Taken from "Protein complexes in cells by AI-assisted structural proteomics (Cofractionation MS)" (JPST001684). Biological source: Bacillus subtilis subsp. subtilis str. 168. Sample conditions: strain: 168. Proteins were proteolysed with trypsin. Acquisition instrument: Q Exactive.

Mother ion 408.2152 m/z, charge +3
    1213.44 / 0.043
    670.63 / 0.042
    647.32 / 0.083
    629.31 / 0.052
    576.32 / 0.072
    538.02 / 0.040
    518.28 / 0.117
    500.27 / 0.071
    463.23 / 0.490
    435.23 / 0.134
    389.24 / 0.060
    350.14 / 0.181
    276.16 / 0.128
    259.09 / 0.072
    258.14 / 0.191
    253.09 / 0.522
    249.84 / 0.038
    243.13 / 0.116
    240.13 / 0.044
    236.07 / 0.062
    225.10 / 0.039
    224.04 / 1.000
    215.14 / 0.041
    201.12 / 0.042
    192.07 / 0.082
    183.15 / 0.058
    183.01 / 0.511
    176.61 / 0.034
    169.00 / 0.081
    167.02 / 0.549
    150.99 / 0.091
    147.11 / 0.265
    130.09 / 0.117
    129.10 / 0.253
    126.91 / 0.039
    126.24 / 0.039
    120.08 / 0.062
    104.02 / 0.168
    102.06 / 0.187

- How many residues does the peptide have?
  A total of 10 residues.

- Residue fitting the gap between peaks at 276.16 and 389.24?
  For a gap of 113.08, the match is leucine or isoleucine (L/I), with residue mass 113.08.

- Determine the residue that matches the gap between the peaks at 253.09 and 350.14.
  The peaks are 97.05 apart, matching proline (P) with residue mass 97.05.

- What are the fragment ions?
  {"immonium E": 102.06, "y(1)-H2O": 129.10, "y(1)-NH3": 130.09, "y(1)": 147.11, "a(2)": 225.10, "b(2)": 253.09, "y(2)-H2O": 258.14, "y(2)": 276.16, "b(3)": 350.14, "y(3)": 389.24, "a(4)": 435.23, "b(4)": 463.23, "y(4)-H2O": 500.27, "y(4)": 518.28, "b(5)": 576.32, "y(5)-H2O": 629.31, "y(5)": 647.32}

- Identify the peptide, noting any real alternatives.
  DHPLIEELEK
Probability correct: 99%

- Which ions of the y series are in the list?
  y1, y2, y3, y4 and y5.

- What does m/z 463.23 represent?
  m/z 463.23 is labelled b(4), which refers to the first 4 residues (DHPL), charge 1+.